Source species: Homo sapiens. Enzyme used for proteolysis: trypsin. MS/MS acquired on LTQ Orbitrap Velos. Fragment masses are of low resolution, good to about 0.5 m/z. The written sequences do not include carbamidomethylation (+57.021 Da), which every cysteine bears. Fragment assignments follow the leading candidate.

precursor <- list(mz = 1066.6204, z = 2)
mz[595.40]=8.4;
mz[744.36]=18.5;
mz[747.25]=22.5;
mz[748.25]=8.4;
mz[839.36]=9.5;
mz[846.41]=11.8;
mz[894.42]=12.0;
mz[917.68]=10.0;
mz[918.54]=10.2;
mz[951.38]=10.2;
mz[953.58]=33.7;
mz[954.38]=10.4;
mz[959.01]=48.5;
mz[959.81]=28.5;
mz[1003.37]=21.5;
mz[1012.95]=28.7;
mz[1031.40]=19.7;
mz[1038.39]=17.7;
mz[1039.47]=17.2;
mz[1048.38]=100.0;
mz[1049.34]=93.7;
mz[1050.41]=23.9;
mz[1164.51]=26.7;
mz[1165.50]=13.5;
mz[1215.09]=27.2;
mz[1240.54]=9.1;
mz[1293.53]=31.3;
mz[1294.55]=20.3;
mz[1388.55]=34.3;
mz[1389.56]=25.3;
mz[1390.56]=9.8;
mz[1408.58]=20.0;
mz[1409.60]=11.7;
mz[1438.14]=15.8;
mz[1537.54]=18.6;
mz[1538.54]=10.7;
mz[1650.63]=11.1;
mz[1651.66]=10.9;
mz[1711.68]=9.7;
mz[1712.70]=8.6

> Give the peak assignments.
ion	m/z
y7	744.36
y12	1164.51
y13 +E	1293.53
y14 +D	1408.58
y15 +E	1537.54
y16 +L	1650.63
y19^2 +AAL	953.58
b8	839.36
b14	1388.55
b17 +PLL	1711.68
y12 13C	1165.50
y13 13C	1294.55
b14 13C	1389.56
y14 13C	1409.60
y15 13C	1538.54
y16 13C	1651.66
b17 13C	1712.70

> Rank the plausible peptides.
  LLAALLEDEGGSGR(+6.02)PLLQAAK(+4.03) - confident, 99%